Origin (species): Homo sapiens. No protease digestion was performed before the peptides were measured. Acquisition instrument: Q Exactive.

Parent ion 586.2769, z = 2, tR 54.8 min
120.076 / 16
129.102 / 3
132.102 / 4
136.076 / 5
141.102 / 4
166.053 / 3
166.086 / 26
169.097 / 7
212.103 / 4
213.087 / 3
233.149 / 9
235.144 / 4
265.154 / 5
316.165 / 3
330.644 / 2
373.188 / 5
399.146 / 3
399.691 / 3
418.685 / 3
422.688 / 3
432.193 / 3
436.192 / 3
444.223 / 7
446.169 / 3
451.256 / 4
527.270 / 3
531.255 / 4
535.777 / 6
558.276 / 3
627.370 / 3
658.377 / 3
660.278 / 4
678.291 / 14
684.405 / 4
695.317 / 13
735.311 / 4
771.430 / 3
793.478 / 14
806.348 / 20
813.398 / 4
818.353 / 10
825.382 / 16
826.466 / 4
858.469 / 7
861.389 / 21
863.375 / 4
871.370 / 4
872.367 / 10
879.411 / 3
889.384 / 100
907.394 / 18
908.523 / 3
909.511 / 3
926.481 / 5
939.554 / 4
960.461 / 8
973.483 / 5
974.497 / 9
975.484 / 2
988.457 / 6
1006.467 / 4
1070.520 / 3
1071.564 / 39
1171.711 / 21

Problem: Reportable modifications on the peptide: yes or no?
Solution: Yes, specifically oxidation on M6.

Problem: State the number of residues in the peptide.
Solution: Number of residues: 10.

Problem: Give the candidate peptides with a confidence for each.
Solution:
1. APFQSM(+15.99)QTVF, probability 99%

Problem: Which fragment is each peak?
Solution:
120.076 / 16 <?>
129.102 / 3 <?>
132.102 / 4 <?>
136.076 / 5 <?>
141.102 / 4 <a2+>
166.053 / 3 <?>
166.086 / 26 <y1+>
169.097 / 7 <b2+>
212.103 / 4 <?>
213.087 / 3 <?>
233.149 / 9 <?>
235.144 / 4 <?>
265.154 / 5 <y2+>
316.165 / 3 <b3+>
330.644 / 2 <?>
373.188 / 5 <internal PFQ>
399.146 / 3 <?>
399.691 / 3 <?>
418.685 / 3 <?>
422.688 / 3 <?>
432.193 / 3 <?>
436.192 / 3 <?>
444.223 / 7 <b4+>
446.169 / 3 <?>
451.256 / 4 <?>
527.270 / 3 <?>
531.255 / 4 <b5+>
535.777 / 6 <?>
558.276 / 3 <?>
627.370 / 3 <?>
658.377 / 3 <?>
660.278 / 4 <b6-H2O+>
678.291 / 14 <b6+>
684.405 / 4 <?>
695.317 / 13 <?>
735.311 / 4 <internal PFQSM(+15.99)Q>
771.430 / 3 <?>
793.478 / 14 <?>
806.348 / 20 <b7+>
813.398 / 4 <?>
818.353 / 10 <?>
825.382 / 16 <?>
826.466 / 4 <?>
858.469 / 7 <?>
861.389 / 21 <?>
863.375 / 4 <?>
871.370 / 4 <?>
872.367 / 10 <?>
879.411 / 3 <?>
889.384 / 100 <b8-H2O+>
907.394 / 18 <b8+>
908.523 / 3 <?>
909.511 / 3 <?>
926.481 / 5 <?>
939.554 / 4 <?>
960.461 / 8 <?>
973.483 / 5 <?>
974.497 / 9 <?>
975.484 / 2 <?>
988.457 / 6 <b9-H2O+>
1006.467 / 4 <b9+>
1070.520 / 3 <?>
1071.564 / 39 <?>
1171.711 / 21 <?>

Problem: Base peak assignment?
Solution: m/z 889.384: b8-H2O+, the first 8 residues (APFQSMQT), charge 1+ after loss of water.

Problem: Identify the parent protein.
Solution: Caprin-1 (CAPRIN1, Q14444), residues 511 to 520.

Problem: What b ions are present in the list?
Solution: b2, b3, b4, b5, b6, b7, b8 and b9.

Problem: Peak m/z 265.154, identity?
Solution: m/z 265.154, ion y2+, the last 2 residues (VF), charge 1+.